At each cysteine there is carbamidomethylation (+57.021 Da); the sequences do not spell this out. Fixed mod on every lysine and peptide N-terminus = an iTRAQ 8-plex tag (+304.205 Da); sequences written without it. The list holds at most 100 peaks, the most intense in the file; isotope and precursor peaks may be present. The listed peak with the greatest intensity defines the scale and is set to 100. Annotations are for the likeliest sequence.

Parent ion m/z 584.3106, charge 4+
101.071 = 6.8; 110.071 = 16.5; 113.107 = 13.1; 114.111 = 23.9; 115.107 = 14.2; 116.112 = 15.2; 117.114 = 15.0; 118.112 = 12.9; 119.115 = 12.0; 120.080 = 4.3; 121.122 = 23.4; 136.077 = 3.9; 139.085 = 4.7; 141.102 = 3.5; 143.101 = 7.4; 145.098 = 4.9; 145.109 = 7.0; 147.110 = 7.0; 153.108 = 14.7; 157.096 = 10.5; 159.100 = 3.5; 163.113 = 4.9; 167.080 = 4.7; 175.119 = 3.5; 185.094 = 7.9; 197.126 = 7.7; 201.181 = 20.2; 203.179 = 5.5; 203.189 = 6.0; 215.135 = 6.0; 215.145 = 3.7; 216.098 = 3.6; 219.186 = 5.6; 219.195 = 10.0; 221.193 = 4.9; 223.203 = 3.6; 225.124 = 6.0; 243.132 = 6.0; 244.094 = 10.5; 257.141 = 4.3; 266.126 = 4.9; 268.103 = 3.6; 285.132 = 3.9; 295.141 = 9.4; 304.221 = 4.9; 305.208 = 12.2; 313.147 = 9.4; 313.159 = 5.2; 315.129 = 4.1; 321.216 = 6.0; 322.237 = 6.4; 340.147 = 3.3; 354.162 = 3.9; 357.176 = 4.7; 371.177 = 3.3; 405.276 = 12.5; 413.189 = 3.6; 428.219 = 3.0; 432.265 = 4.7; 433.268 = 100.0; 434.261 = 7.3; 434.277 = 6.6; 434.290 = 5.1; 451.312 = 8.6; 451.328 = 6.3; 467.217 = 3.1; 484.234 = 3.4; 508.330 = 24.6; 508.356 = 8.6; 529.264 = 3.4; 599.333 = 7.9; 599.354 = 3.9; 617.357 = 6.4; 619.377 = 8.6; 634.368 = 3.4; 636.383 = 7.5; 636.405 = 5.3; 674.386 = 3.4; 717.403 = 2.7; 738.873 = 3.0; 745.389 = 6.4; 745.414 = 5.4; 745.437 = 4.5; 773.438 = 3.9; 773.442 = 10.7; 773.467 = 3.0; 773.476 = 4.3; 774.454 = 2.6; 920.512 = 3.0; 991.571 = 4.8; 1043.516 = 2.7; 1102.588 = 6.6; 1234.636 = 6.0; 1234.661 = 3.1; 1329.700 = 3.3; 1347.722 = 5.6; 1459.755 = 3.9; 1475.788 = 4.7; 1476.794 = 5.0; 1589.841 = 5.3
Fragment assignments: y1 at 451.31; y2 at 508.33; y3 at 636.41; y4 at 773.47; y5 at 920.51; y6 at 991.57; y8 at 1234.64; y9 at 1347.72; y9++ at 674.39; y10 at 1476.79; y10++ at 738.87; y11 at 1589.84; b1 at 433.27; b3 at 617.36; b4 at 745.41; y1-NH3 at 434.29; y3-NH3 at 619.38; y7-NH3 at 1102.59; y9-H2O at 1329.70; y10-NH3 at 1459.76; b3-H2O at 599.33; a1 at 405.28; PSQ-H2O internal at 295.14; PSQ internal at 313.15; DQA internal at 315.13; LDQ internal at 357.18; FHQ internal at 413.19; QAFH internal at 484.23; imm(Q) at 101.07; imm(H) at 110.07; whole tag at 305.21; reporter ion at 113.11; reporter ion at 114.11; reporter ion at 115.11; reporter ion at 116.11; reporter ion at 117.11; reporter ion at 118.11; reporter ion at 119.12; reporter ion at 121.12; b1 M+1 at 434.28
First choice: QPSQLELDQAFHQGK - 99%
Modified residues: only the fixed ones
Calculated mass: 2333.2589 Da
Precursor mass error: -19.5 ppm
Matched intensity: 57%

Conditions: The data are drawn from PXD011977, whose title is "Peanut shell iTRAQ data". The biological material was derived from Arachis hypogaea. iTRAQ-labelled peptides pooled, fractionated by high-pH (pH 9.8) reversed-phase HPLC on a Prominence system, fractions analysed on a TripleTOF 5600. Conditions of this sample: run type: fraction series; material: shell; extract: high-pH reversed-phase peptide fraction; itraq channels: mixed treatment conditions. For digestion, trypsin was used. Source instrument: TripleTOF 5600.